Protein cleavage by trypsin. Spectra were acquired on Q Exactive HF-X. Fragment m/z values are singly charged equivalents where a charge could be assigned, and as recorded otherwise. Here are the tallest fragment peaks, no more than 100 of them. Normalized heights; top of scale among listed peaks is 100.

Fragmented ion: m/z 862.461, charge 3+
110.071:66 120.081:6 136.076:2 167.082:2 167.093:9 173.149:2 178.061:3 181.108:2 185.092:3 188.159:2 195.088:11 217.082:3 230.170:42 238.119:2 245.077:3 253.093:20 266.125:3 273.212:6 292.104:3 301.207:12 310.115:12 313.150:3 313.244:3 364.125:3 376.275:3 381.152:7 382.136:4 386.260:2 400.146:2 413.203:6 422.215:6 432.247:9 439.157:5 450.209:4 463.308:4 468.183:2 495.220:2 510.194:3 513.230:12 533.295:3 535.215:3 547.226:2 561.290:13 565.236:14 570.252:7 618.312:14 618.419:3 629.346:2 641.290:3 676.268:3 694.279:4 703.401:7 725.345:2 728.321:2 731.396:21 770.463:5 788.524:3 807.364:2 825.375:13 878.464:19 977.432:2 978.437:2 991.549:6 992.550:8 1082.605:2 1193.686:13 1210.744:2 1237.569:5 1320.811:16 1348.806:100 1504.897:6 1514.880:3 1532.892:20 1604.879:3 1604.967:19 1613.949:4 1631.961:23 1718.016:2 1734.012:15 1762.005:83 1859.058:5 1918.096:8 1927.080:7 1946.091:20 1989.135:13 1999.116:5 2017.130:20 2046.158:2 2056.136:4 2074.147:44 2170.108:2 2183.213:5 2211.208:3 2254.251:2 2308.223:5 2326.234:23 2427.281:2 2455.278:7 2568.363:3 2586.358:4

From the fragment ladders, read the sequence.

Precursor m/z 862.461 at 3+ works out to 2584.361 Da neutral mass.

y series | from C-terminus | start H2O + H+ (19.018):
y? 513.230: +494.212 = an open gap
y? 570.252: +57.022 = G
y? 641.290: +71.038 = A
y? 728.321: +87.031 = S
y? 825.375: +97.054 = P
y? 1237.569: +412.194 = an open gap
The whole peptide (MH+) lies 1347.80 above the last y ion, matching an open gap

Beginning at a proton (1.007), read the b ions from the N-terminus:
b1 301.207: +300.200 = A with the terminal +229.16
b2 432.247: +131.040 = M
b3 561.290: +129.043 = E
b4 618.312: +57.022 = G
b5 731.396: +113.084 = L/I
b6 878.464: +147.068 = F
b7 991.549: +113.085 = L/I
b8 1348.806: +357.257 = K(+229.16)
b10 1532.892: +184.086 = a gap consistent with P + S
b11 1631.961: +99.069 = V

b 1631.961 plus y 825.375 differs from the neutral mass plus two protons by 129.04 = E

That gives [TMT6plex]-AMEGLFLK[TMT6plex][184.086]VEPSAG[494.212]; these steps do not settle the rest. Read L as L or I.

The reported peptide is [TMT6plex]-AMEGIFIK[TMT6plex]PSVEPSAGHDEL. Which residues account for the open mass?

184.086 Da is PS, whose residues add up to 184.085.
494.212 Da is HDEL, whose residues add up to 494.213.
The peptide's calculated mass is 2584.361 Da.

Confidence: 99%
Fragment annotation: y4 513.230, y5 570.252, y6 641.290, y7 728.321, y8 825.375, y12 1237.569, b1 301.207, b2 432.247, b3 561.290, b4 618.312, b5 731.396, b6 878.464, b7 991.549, b8 1348.806, b10 1532.892, b11 1631.961, y4-H2O 495.220, y8-H2O 807.364, b10-H2O 1514.880, b11-H2O 1613.949, b14-H2O 1927.080, b16-NH3 2056.136, b18-NH3 2308.223, a1 273.212, a3 533.295, a5 703.401, a8 1320.811, a10 1504.897, internal PS-H2O 167.082, internal GH-CO 167.093, internal PS 185.092, internal GH 195.088, internal DE-CO 217.082, internal DE 245.077, internal HD 253.093, internal AGH 266.125, internal GHD 310.115, internal PSAG 313.150, internal HDE-H2O 364.125, internal AGHD 381.152, internal HDE 382.136, internal PSVE 413.203, internal GHDE 439.157, internal PSAGH 450.209, internal PSAGHD 565.236, internal FIK[TMT6plex] 618.419, immonium H 110.071, immonium F 120.081, whole tag 230.170